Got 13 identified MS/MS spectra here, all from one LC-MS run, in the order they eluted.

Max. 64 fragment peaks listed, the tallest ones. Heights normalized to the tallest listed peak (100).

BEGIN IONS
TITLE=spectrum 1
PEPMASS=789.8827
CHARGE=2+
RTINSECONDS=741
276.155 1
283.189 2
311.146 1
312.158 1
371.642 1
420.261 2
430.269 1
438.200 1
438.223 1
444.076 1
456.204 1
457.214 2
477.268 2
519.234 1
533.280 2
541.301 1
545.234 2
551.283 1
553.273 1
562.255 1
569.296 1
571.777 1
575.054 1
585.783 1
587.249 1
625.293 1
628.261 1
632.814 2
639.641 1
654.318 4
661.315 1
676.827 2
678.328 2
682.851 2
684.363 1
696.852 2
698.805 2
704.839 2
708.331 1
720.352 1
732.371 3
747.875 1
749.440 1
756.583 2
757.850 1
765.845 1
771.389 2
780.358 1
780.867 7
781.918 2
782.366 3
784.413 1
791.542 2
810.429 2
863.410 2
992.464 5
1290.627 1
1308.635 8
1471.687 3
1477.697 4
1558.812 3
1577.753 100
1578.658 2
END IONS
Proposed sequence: DGVTTIENDEEKTK
P(correct): 0.90
Taxon: Plasmodium berghei
Interpreted peaks:
b5-H2O	456.204
y9²⁺	553.273
b6-H2O	569.296
y11²⁺	654.318
y13²⁺	732.371
prec-H2O²⁺	780.867
y7	863.410
y8	992.464
y11-NH3	1290.627

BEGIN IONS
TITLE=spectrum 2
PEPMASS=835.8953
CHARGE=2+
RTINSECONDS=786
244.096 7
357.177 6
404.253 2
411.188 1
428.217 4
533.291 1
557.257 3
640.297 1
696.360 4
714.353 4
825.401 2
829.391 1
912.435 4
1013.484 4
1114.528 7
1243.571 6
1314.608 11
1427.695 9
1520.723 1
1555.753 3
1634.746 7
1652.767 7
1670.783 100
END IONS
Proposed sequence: DQIAETTSEYEKEK
P(correct): 0.99
Interpreted peaks:
b2	244.096
b3	357.177
y3	404.253
b4-NH3	411.188
b4	428.217
y4	533.291
b5	557.257
b6-H2O	640.297
y5	696.360
y12²⁺	714.353
y6	825.401
y7	912.435
y8	1013.484
y9	1114.528
y10	1243.571
y11	1314.608
y12	1427.695
y13	1555.753
prec	1670.783

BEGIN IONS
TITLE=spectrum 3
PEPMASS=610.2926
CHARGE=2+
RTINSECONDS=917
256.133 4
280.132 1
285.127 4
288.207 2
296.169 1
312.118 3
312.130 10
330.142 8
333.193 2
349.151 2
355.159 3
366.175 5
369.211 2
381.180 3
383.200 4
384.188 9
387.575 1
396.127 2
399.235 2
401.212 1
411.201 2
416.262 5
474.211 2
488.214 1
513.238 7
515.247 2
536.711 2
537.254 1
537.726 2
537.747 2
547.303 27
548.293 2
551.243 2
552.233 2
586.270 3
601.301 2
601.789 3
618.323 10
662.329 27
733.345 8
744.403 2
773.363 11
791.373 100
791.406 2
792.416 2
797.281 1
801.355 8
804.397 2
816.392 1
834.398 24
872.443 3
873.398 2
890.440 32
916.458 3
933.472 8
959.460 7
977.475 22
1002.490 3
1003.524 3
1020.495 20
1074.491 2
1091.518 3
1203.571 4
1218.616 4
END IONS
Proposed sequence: GANSVEDMQLR
P(correct): 0.99
Interpreted peaks:
y2	288.207
b4-H2O	312.130
b4	330.142
y3-NH3	399.235
b5-H2O	411.201
y3	416.262
y9-H2O²⁺	537.254
y9-NH3²⁺	537.747
y4	547.303
y5	662.329
y6-H2O	773.363
y6	791.373
y7	890.440
y8-H2O	959.460
y8	977.475
y9-NH3	1074.491
y9	1091.518

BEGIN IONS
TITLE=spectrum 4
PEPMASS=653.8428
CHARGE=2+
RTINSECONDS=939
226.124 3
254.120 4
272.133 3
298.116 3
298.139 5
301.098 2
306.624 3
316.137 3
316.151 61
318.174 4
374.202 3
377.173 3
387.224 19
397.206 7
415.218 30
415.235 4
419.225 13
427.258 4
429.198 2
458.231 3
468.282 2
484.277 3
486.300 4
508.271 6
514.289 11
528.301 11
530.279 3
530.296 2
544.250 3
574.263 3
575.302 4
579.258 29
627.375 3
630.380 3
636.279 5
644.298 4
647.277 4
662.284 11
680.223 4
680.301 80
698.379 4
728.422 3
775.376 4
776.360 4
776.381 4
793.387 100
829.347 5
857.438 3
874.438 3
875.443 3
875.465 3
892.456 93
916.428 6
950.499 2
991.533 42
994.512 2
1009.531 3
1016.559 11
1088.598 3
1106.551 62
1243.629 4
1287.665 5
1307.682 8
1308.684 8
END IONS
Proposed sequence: TVDVVITC[+57.0215]TGNK
P(correct): 0.99
Interpreted peaks:
b3-H2O	298.139
b3	316.151
y3	318.174
a4	387.224
b4-H2O	397.206
b4	415.218
y4	419.225
internal DVVI	427.258
b5	514.289
y5	579.258
b6	627.375
y6-H2O	662.284
y6	680.301
b7	728.422
y7-H2O	775.376
y7-NH3	776.360
y7-H2O+i	776.381
y7	793.387
y8-H2O	874.438
y8-NH3	875.443
y8	892.456
y9	991.533
y10	1106.551

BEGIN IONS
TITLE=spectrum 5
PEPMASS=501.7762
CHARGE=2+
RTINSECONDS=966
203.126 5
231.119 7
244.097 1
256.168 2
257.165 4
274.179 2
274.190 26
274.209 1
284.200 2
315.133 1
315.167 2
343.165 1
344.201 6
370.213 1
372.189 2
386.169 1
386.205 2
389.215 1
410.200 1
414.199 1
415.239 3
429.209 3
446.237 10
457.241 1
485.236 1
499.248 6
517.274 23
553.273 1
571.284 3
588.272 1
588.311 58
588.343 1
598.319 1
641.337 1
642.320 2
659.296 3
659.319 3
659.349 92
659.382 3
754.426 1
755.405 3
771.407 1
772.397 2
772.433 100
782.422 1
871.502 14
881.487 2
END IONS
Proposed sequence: MVLAAAGDVR
P(correct): 0.99
Interpreted peaks:
b2	231.119
internal LAA	256.168
y2	274.190
internal VLA	284.200
internal AAGD	315.133
internal AGDV	343.165
b3	344.201
y3-NH3	372.189
y3	389.215
b4	415.239
y4-NH3	429.209
y4	446.237
y5	517.274
y6-NH3	571.284
y6	588.311
y7-H2O	641.337
y7-NH3	642.320
y7	659.349
y8-H2O	754.426
y8-NH3	755.405
y8	772.433
y9	871.502

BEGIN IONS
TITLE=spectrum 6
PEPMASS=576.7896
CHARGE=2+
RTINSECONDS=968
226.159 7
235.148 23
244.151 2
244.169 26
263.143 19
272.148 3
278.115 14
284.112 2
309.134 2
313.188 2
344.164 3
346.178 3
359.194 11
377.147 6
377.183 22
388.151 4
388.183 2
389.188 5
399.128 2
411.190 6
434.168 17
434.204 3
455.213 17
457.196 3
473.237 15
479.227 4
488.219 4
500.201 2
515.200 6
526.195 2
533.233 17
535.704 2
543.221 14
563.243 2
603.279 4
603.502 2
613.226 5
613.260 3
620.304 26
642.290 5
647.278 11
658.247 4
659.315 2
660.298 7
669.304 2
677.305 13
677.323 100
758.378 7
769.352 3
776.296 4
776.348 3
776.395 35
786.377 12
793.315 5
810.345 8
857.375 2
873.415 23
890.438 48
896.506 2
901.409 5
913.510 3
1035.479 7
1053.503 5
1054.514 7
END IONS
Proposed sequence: VYNVGFNDPK
P(correct): 0.99
Interpreted peaks:
a2	235.148
y2	244.169
b2	263.143
internal YN	278.115
y3	359.194
internal FND	377.147
b3	377.183
internal GFND	434.168
internal YNVG	434.204
y4	473.237
y5-NH3	603.279
y5	620.304
y6-H2O	659.315
y6-NH3	660.298
y6	677.323
y7-H2O	758.378
y7	776.395
y8-NH3	873.415
y8	890.438
y9	1053.503

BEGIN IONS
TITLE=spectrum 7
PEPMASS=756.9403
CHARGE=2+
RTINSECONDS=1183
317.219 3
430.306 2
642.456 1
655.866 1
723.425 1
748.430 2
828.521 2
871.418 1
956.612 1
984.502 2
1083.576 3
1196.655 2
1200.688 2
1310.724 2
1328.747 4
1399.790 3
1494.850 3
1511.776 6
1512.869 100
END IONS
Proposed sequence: LAQDEKADLVILGK
P(correct): 0.99
Interpreted peaks:
y3	317.219
y4	430.306
y6	642.456
y12-H2O²⁺	655.866
prec-NH3²⁺	748.430
y8	828.521
b8	871.418
y9	956.612
b9	984.502
b10	1083.576
b11	1196.655
y11	1200.688
y12-H2O	1310.724
y12	1328.747
y13	1399.790
prec	1512.869

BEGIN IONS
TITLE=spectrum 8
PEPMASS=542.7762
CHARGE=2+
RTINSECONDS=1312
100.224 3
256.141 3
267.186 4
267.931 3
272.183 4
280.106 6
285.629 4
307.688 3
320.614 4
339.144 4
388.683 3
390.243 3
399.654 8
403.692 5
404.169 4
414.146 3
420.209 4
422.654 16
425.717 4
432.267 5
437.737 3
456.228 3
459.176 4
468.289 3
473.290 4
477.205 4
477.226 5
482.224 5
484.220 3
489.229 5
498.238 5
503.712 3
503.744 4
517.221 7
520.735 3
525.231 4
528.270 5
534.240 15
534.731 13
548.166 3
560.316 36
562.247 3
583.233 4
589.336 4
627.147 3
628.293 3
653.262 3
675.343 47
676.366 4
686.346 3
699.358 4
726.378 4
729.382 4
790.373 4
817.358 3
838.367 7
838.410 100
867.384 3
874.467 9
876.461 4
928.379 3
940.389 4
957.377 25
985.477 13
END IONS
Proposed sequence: VFYDSANIR
P(correct): 0.99
Interpreted peaks:
y4	473.290
b4	525.231
y5	560.316
y6	675.343
y7	838.410
y8	985.477

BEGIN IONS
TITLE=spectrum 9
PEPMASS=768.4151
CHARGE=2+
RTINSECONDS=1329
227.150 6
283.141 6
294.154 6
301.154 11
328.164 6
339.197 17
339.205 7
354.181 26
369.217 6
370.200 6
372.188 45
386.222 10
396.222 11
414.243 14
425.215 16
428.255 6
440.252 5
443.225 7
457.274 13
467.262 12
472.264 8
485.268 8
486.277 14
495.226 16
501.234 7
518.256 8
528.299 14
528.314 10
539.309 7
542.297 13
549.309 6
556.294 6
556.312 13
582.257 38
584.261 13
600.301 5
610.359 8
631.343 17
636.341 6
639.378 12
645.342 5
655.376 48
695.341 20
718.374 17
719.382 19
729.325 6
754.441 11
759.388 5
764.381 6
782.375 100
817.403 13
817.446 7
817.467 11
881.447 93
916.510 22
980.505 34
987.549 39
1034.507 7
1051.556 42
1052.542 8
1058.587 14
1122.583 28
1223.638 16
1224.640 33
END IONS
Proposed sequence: GAAITAAVVSLSSNM[+15.9949]K
P(correct): 0.99
Taxon: Plasmodium berghei
Interpreted peaks:
y2	294.154
b5-H2O	396.222
b5	414.243
b6-H2O	467.262
b6	485.268
y4	495.226
y5-CH4SO	518.256
a7	528.314
b7	556.312
y5	582.257
y6-CH4SO	631.343
b8	655.376
y6	695.341
y7-CH4SO	718.374
b9	754.441
y7	782.375
y8-CH4SO	817.446
y8	881.447
y9-CH4SO	916.510
y9	980.505
y10-CH4SO	987.549
y10-NH3	1034.507
y10	1051.556
y11-CH4SO	1058.587
y11	1122.583
y12	1223.638
b14-H2O	1224.640

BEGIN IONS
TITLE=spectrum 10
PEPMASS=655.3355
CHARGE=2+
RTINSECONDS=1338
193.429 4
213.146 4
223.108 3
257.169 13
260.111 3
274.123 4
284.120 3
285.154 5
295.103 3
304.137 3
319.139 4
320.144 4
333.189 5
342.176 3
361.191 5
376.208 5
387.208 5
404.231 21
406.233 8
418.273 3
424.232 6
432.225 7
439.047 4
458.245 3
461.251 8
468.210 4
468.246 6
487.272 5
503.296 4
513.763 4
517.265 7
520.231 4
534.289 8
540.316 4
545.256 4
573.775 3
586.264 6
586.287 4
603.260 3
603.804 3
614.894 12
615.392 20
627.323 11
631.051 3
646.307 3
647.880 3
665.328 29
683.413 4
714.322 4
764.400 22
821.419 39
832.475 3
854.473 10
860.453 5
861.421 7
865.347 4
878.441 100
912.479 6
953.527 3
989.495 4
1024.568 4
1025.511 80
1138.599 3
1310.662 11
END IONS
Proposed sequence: GGGLFGGVMQSTAK
P(correct): 0.99
Interpreted peaks:
b4	285.154
internal FGGV	361.191
a5	404.231
y4	406.233
b5	432.225
y5-NH3	517.265
y5	534.289
b8-H2O	627.323
y6	665.328
y7	764.400
y8	821.419
y9-NH3	861.421
y9	878.441
y10	1025.511
y11	1138.599

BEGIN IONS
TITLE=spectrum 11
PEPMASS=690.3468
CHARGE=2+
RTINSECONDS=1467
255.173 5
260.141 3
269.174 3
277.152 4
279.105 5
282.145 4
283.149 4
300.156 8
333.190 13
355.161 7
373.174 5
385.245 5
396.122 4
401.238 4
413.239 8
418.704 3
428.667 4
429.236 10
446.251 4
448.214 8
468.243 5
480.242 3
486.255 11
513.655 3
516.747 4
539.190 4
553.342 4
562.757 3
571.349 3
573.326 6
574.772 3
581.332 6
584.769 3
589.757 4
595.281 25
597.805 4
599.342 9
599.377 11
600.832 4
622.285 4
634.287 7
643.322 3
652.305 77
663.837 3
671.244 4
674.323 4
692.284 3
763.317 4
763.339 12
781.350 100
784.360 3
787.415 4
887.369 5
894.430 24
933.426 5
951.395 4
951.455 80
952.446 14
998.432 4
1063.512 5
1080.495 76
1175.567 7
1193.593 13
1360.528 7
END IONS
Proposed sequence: SVIEGIEGFDASR
P(correct): 0.99
Interpreted peaks:
internal IEG-H2O	282.145
internal IEG	300.156
y3	333.190
a4	401.238
internal IEGI	413.239
b4	429.236
y4	448.214
b5-H2O	468.243
b5	486.255
a6	571.349
b6-H2O	581.332
y5	595.281
b6	599.342
y6-H2O	634.287
y6	652.305
y7-H2O	763.339
y7	781.350
y8	894.430
y9	951.455
y10	1080.495
y11-H2O	1175.567
y11	1193.593

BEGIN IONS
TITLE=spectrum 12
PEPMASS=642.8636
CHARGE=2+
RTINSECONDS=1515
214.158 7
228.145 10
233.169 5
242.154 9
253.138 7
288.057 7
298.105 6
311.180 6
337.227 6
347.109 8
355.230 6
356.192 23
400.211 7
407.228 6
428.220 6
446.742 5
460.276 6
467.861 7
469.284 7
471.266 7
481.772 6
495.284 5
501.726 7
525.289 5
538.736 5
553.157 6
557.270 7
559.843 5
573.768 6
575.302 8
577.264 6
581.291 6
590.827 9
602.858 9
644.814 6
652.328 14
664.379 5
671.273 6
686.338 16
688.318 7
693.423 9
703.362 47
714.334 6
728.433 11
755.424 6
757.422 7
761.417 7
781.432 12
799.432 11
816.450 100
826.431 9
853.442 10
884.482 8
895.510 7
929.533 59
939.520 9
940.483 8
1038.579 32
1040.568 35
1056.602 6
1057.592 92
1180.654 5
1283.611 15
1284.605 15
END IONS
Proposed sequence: NIQILQDALEK
P(correct): 0.99
Interpreted peaks:
b3	356.192
y7-NH3²⁺	400.211
y4	460.276
b4	469.284
y5	575.302
y6-NH3	686.338
y6	703.362
y7-NH3	799.432
y7	816.450
y8	929.533
y9-NH3	1040.568
y9	1057.592

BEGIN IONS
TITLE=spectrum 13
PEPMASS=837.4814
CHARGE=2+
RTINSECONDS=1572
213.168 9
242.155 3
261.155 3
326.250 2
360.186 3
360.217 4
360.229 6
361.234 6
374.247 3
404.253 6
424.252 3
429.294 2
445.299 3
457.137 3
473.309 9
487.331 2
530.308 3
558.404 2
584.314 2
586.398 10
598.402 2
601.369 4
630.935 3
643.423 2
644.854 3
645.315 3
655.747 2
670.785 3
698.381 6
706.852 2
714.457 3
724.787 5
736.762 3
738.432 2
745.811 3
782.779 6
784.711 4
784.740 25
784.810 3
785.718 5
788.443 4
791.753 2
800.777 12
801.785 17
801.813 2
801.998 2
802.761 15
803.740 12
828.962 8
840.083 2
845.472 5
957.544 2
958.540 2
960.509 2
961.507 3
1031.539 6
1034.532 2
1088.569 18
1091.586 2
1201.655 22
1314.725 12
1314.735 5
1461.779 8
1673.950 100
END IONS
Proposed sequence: VLFLLGADAGVVDKEK
P(correct): 0.99
Interpreted peaks:
b3	360.229
internal LFL	374.247
y3	404.253
b4	473.309
internal LFLL	487.331
a5	558.404
b5	586.398
b6	643.423
b7	714.457
prec-NH3²⁺	828.962
y8	845.472
b10	957.544
b10+i	958.540
y9	960.509
y10	1031.539
y11	1088.569
y12	1201.655
y13	1314.725
y14	1461.779
prec	1673.950

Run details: Enzyme: trypsin. The instrument was timsTOF Pro.